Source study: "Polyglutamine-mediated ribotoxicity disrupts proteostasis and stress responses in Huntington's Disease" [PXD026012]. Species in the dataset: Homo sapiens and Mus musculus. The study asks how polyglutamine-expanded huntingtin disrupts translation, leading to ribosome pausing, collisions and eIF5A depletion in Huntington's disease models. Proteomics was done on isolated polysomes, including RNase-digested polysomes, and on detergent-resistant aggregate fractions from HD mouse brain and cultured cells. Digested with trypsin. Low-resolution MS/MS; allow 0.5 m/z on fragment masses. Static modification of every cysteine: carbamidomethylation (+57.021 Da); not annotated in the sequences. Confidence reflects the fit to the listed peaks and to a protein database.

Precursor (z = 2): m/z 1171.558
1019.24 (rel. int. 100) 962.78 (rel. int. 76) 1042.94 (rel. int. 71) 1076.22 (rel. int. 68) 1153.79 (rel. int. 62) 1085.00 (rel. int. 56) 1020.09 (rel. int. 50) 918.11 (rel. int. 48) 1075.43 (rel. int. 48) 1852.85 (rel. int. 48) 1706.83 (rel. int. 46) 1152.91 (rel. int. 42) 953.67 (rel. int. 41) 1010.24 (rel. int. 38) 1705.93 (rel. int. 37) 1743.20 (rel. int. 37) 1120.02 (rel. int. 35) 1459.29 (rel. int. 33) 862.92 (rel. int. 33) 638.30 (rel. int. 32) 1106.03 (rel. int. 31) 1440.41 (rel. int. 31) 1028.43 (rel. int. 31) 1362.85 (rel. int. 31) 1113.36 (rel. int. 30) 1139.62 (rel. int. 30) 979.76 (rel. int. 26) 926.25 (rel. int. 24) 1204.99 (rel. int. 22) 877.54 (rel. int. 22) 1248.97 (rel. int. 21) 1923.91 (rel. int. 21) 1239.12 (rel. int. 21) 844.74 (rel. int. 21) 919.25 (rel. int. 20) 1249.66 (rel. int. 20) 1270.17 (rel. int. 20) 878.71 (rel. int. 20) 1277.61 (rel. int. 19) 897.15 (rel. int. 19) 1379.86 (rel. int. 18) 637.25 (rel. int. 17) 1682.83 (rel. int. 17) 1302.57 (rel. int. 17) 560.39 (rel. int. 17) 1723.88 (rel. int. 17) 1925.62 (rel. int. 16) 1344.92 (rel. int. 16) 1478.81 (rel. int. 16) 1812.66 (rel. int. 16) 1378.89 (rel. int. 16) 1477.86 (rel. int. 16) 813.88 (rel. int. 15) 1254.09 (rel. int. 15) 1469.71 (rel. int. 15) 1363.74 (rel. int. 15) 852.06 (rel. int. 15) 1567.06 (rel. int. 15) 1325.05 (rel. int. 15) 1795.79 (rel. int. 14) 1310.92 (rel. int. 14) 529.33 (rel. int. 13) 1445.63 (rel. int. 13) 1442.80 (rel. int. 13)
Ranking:
1. NSTSGTIKETDDIDDIFALMGV, firm, 99%
Mods: none | Theoretical neutral mass: 2341.0995 Da | Explained intensity: 21% | Backbone bonds with an ion: 7 of 21 | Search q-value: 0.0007 | Source protein: Nucleolus and neural progenitor protein (NEPRO, Q6NW34) | Protein's organism: Homo sapiens | Neutral mass: 2341.101 Da
Ions assigned: y6 = 637.25, b19++ or b10 = 1019.24, b21++ = 1113.36, b12 = 1249.66, b13 = 1362.85, b13 M+1 = 1363.74, b14 = 1477.86, b14 M+1 = 1478.81, b16 = 1705.93, b16 M+1 = 1706.83, b17 = 1852.85, b18 = 1923.91